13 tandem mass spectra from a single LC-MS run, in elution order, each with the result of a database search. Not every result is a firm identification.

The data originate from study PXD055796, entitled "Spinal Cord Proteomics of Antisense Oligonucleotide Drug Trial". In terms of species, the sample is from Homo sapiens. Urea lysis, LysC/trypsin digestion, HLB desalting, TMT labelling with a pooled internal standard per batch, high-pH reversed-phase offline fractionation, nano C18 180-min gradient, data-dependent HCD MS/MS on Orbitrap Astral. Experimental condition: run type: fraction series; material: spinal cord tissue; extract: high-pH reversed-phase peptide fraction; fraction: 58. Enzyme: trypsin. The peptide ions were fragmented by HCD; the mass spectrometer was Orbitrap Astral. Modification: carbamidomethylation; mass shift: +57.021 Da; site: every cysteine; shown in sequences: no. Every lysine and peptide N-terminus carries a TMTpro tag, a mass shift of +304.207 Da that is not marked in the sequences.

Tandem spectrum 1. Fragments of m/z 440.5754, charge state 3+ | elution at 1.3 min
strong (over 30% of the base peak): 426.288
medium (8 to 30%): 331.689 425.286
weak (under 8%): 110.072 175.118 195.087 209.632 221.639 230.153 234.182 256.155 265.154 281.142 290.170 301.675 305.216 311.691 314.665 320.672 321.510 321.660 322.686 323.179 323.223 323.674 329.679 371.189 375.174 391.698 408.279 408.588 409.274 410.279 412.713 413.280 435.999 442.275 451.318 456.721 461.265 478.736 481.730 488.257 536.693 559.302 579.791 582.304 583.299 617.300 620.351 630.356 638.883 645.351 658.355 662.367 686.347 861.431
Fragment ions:
- 175.118: y1
- 662.367: y5
- 331.689: y5++
- 442.275: b1
- 221.639: b1++
- 265.154: b2++
- 658.355: b3
- 329.679: b3++
- 461.265: y3-NH3
- 645.351: y5-NH3
- 322.686: y5-H2O++
- 323.179: y5-NH3++
- 861.431: y7-NH3
- 256.155: b2-H2O++
- 320.672: b3-H2O++
- 412.713: b5-H2O++
- 630.356: a3
- 488.257: PSRF internal
- 110.072: imm(H)
Likeliest peptide: HSEPSRFR
Assignment confidence: medium

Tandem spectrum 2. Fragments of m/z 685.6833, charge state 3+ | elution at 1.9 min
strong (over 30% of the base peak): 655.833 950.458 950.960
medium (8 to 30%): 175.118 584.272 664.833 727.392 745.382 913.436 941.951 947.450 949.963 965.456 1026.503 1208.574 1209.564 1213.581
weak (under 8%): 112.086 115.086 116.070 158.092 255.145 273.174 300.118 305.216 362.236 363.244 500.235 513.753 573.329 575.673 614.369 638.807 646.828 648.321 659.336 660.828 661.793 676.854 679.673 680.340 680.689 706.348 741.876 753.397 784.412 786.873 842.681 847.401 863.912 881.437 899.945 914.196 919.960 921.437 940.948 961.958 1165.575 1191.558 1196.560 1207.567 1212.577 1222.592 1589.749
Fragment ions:
- 175.118: y1
- 727.392: y7
- 1026.503: y10
- 513.753: y10++
- 655.833: y13++
- 847.401: y17++
- 362.236: b1
- 573.329: b3
- 745.382: b5
- 664.833: b11++
- 741.876: b13++
- 863.912: b15++
- 940.948: b17++
- 158.092: y1-NH3
- 255.145: y2-NH3
- 1165.575: y11-NH3
- 1222.592: y12-NH3
- 646.828: y13-H2O++
- 679.673: parent-H2O+++
- 300.118: P[Oxidation]GE internal
- 112.086: imm(R-NH3)
- 305.216: tag ion
Likeliest peptide: GPNGDAGRP[Oxidation]GEPGLMGPR
Assignment confidence: fairly high
Explained intensity: 33%; Taxon: Homo sapiens; Order not fixed by the main ion series: P2-N3, G4-D5, A6-R8, P9-E11, P12-G13, L14-M15, G16-P17

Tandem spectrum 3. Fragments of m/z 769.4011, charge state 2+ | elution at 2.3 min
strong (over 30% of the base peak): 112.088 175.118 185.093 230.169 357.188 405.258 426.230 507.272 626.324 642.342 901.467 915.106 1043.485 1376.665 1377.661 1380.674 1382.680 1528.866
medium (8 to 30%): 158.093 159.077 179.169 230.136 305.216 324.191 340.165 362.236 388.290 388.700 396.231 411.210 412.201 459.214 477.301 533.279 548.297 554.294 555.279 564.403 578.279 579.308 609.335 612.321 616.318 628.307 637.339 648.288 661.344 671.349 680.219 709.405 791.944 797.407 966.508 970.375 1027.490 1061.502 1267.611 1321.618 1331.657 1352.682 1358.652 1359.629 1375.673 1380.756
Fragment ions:
- 175.118: y1
- 901.467: y8
- 1061.502: y9
- 477.301: b2
- 637.339: b3
- 158.093: y1-NH3
- 459.214: y4-NH3
- 1043.485: y9-H2O
- 609.335: a3
- 112.088: imm(R-NH3)
- 305.216: tag ion
Likeliest peptide: TACPSLQEATR
Assignment confidence: fairly high
Explained intensity: 21%; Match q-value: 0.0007; Taxon: Homo sapiens; Order not fixed by the main ion series: T1-A2, P4-T10

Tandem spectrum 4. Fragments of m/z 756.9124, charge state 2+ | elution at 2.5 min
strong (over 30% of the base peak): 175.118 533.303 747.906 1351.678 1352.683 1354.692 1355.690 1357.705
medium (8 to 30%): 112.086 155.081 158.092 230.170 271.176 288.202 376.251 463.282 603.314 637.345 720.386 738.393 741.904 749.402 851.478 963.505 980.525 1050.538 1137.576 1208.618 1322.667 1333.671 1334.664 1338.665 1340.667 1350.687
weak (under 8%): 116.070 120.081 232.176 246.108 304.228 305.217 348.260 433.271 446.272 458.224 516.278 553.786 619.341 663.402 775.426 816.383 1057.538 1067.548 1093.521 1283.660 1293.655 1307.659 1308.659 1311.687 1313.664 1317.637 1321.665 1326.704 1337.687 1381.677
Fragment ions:
- 175.118: y1
- 288.202: y2
- 446.272: y4
- 533.303: y5
- 775.426: y7
- 963.505: y9
- 1050.538: y10
- 1137.576: y11
- 376.251: b1
- 463.282: b2
- 637.345: b4
- 738.393: b5
- 851.478: b6
- 980.525: b7
- 1067.548: b8
- 158.092: y1-NH3
- 271.176: y2-NH3
- 516.278: y5-NH3
- 619.341: b4-H2O
- 720.386: b5-H2O
- 747.906: parent-H2O++
- 246.108: SGT internal
- 112.086: imm(R-NH3)
Likeliest peptide: ASSSTLESGTLR
Assignment confidence: high
Explained intensity: 36%; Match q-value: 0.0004; Taxon: Homo sapiens; Order not fixed by the main ion series: G9-T10

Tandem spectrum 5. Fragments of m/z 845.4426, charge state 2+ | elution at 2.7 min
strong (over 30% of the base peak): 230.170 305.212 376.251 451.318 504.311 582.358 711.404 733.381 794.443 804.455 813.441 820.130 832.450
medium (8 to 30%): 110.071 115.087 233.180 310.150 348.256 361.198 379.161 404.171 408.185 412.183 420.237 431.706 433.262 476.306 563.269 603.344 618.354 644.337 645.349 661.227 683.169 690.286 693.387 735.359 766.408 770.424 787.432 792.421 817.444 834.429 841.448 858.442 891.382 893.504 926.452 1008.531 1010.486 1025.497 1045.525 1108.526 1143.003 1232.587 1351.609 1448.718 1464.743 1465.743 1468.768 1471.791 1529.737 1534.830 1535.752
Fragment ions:
- 451.318: y1
- 582.358: y2
- 711.404: y3
- 858.442: y4
- 376.251: b1
- 504.311: b2
- 618.354: b3
- 733.381: b4
- 832.450: b5
- 1108.526: b7
- 693.387: y3-H2O
- 794.443: y4-CH4SO
- 893.504: y5-CH4SO
- 1008.531: y6-CH4SO
- 348.256: a1
- 804.455: a5
- 813.441: parent-CH4SO++
Likeliest peptide: AQNDVM[Oxidation]EMK
Assignment confidence: high
Explained intensity: 46%; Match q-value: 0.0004; Taxon: Homo sapiens; Order not fixed by the main ion series: none

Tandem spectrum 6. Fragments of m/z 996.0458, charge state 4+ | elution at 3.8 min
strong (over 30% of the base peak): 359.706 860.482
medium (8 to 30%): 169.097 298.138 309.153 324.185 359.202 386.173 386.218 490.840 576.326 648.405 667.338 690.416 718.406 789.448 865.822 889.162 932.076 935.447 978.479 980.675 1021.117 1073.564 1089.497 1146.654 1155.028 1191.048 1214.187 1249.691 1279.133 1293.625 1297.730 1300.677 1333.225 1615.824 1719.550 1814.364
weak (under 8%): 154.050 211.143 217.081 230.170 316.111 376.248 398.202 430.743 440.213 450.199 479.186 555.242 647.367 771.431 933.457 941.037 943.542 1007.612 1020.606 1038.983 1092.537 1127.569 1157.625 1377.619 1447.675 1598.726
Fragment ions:
- 980.675: y3
- 490.840: y3++
- 648.405: y6++
- 1021.117: y10++
- 1214.187: y14++
- 1249.691: y15++
- 865.822: y16+++
- 376.248: b1
- 576.326: b3
- 647.367: b4
- 718.406: b5
- 789.448: b6
- 860.482: b7
- 1157.625: b10
- 771.431: b6-H2O
- 690.416: a5
- 298.138: PAE internal
- 555.242: PAAGEE internal
Likeliest peptide: AAEAAAAPAESAAPAAGEEPSKEEGEPKK
Assignment confidence: fairly high
Explained intensity: 40%; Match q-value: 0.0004; Taxon: Homo sapiens; Order not fixed by the main ion series: A2-E3, P8-E10, S11-A13, A16-E19, P20-E23, E24-E26, P27-K29

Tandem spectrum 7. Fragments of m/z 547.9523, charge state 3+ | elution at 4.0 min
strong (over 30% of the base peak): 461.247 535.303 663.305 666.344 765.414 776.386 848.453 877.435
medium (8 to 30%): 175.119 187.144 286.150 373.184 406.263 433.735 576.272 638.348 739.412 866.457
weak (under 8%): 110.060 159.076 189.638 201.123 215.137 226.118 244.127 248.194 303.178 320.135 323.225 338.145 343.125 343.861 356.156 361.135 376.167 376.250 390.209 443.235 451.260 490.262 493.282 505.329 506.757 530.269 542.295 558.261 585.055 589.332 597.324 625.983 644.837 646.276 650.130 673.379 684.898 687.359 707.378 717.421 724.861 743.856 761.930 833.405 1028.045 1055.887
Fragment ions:
- 175.119: y1
- 303.178: y2
- 390.209: y3
- 461.247: y4
- 576.272: y5
- 663.305: y6
- 776.386: y7
- 877.435: y8
- 406.263: b1
- 535.303: b2
- 666.344: b3
- 765.414: b4
- 866.457: b5
- 286.150: y2-NH3
- 373.184: y3-NH3
- 443.235: y4-H2O
- 558.261: y5-H2O
- 646.276: y6-NH3
- 848.453: b5-H2O
- 638.348: a3
- 159.076: AS internal
- 187.144: TI-CO internal
- 201.123: VT internal
- 215.137: TI internal
- 361.135: SDAS internal
Likeliest peptide: TEMVTISDASQR
Assignment confidence: high
Explained intensity: 73%; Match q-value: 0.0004; Taxon: Homo sapiens; Order not fixed by the main ion series: none

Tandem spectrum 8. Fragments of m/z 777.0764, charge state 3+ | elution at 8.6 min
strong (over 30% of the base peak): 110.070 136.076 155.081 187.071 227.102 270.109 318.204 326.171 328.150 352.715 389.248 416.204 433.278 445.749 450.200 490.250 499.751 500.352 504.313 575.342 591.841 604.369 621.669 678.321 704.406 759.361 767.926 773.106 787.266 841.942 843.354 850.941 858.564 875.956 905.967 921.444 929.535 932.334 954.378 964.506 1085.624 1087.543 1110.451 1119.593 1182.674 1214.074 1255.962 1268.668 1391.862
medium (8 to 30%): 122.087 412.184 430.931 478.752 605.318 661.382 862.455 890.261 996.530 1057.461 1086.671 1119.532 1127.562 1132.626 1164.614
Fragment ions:
- 500.352: y4
- 929.535: y9
- 1085.624: y11
- 1182.674: y12
- 591.841: y12++
- 575.342: b3
- 921.444: b6
Likeliest peptide: QAAECGPEPGVSGVGELIVR
Assignment confidence: fairly high
Explained intensity: 16%; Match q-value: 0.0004; Taxon: Homo sapiens; Order not fixed by the main ion series: Q1-A3, E4-G6, P7-E8, G10-V11, S12-E16, L17-R20

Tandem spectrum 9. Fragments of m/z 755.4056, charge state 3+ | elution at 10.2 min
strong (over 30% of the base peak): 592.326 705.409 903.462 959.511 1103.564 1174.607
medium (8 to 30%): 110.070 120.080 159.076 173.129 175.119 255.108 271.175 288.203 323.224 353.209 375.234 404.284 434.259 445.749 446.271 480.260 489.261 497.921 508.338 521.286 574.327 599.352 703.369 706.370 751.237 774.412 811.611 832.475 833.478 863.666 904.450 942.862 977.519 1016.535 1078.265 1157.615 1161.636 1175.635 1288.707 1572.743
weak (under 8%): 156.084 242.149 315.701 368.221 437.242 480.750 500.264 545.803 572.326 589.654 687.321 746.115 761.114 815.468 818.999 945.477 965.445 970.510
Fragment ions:
- 175.119: y1
- 288.203: y2
- 375.234: y3
- 446.271: y4
- 574.327: y5
- 703.369: y6
- 774.412: y7
- 903.462: y8
- 1016.535: y9
- 1103.564: y10
- 1174.607: y11
- 434.259: b1
- 521.286: b2
- 592.326: b3
- 705.409: b4
- 833.478: b5
- 977.519: b7
- 1161.636: b9
- 271.175: y2-NH3
- 500.264: y9-NH3++
- 815.468: b5-H2O
- 959.511: b7-H2O
- 159.076: SA internal
- 242.149: IQ internal
Likeliest peptide: ESAIQGSLASLEAEQASIR
Assignment confidence: high
Explained intensity: 61%; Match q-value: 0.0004; Taxon: Homo sapiens; Order not fixed by the main ion series: G6-S7

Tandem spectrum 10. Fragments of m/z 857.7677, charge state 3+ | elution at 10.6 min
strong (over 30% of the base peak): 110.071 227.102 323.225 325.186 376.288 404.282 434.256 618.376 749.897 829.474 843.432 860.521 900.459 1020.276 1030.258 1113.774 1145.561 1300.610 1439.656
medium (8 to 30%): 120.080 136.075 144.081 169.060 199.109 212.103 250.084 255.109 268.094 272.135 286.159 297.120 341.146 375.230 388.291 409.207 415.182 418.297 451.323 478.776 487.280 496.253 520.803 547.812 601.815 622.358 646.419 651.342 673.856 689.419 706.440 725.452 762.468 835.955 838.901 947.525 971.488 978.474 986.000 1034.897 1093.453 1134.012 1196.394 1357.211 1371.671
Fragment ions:
- 496.253: y4
- 843.432: y7
- 900.459: y8
- 971.488: y9
- 1145.561: y11
- 1371.671: y13
- 404.282: b1
- 646.419: b3
- 860.521: b5
- 376.288: a1
- 341.146: PEN internal
- 136.075: imm(Y)
Likeliest peptide: VLEVDPENPESSAGYAISAYR
Assignment confidence: fairly high
Explained intensity: 24%; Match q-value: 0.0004; Taxon: Homo sapiens; Order not fixed by the main ion series: L2-E3, V4-D5, P6-N8, P9-E10, Y15-I17, S18-R21

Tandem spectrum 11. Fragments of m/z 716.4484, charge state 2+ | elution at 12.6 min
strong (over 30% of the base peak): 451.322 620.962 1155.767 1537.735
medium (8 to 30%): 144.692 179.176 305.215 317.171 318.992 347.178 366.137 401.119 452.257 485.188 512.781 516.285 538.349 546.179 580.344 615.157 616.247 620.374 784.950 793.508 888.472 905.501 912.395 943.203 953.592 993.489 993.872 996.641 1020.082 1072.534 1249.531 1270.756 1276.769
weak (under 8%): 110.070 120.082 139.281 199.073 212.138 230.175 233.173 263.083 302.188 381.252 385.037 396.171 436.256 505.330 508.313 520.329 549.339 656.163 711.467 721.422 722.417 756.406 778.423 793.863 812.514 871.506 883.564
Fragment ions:
- 451.322: y1
- 711.467: y3
- 812.514: y4
- 883.564: y5
- 996.641: y6
- 436.256: b1
- 549.339: b2
- 620.374: b3
- 721.422: b4
- 120.082: imm(F)
- 305.215: tag ion
Likeliest peptide: MLATLFK
Assignment confidence: fairly high
Explained intensity: 14%; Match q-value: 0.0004; Taxon: Homo sapiens; Order not fixed by the main ion series: L5-F6

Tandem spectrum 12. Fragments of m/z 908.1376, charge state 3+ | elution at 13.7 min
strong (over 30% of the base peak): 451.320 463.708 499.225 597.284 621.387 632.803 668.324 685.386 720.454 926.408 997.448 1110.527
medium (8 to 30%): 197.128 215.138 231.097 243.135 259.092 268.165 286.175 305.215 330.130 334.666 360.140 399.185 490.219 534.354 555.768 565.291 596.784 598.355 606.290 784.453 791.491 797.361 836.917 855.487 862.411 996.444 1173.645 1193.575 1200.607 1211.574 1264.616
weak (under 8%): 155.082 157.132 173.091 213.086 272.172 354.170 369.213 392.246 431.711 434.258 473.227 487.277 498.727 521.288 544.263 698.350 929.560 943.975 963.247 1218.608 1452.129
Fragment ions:
- 451.320: y1
- 598.355: y2
- 685.386: y3
- 784.453: y4
- 855.487: y5
- 392.246: b1
- 521.288: b2
- 668.324: b3
- 797.361: b4
- 926.408: b5
- 997.448: b6
- 1110.527: b7
- 1211.574: b8
- 534.354: y2-CH4SO
- 621.387: y3-CH4SO
- 720.454: y4-CH4SO
- 791.491: y5-CH4SO
- 862.411: b5-CH4SO
- 1193.575: b8-H2O
- 1218.608: b9-CH4SO
- 1264.616: b9-H2O
- 268.165: ALT-H2O internal
- 286.175: ALT internal
- 330.130: EEA internal
- 360.140: TEE internal
- 473.227: ITEE internal
- 305.215: tag ion
Likeliest peptide: SEM[Oxidation]EEALTAITEELAVSM[Oxidation]K
Assignment confidence: high
Explained intensity: 51%; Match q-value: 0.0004; Taxon: Homo sapiens; Order not fixed by the main ion series: A9-L14

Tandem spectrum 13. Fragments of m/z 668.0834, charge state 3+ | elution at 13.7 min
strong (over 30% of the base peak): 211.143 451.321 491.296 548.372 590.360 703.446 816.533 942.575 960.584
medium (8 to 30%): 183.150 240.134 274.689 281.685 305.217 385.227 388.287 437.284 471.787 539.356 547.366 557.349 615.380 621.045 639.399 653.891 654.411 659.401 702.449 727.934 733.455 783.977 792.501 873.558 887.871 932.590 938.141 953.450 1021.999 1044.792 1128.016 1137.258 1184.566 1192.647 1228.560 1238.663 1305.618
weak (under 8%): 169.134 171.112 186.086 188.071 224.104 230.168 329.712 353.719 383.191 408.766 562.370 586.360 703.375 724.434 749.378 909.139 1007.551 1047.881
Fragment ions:
- 451.321: y1
- 548.372: y2
- 274.689: y2++
- 733.455: y4
- 491.296: b1
- 590.360: b2
- 703.446: b3
- 816.533: b4
- 873.558: b5
- 960.584: b6
- 659.401: y3-NH3
- 942.575: b6-H2O
- 562.370: a2
- 932.590: a6
- 171.112: IG internal
- 183.150: PL-CO internal
- 186.086: GQ internal
- 211.143: PL internal
- 305.217: tag ion
Likeliest peptide: WVLIGSPLVGQPK
Assignment confidence: high
Explained intensity: 55%; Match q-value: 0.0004; Taxon: Homo sapiens; Order not fixed by the main ion series: P7-V9, G10-Q11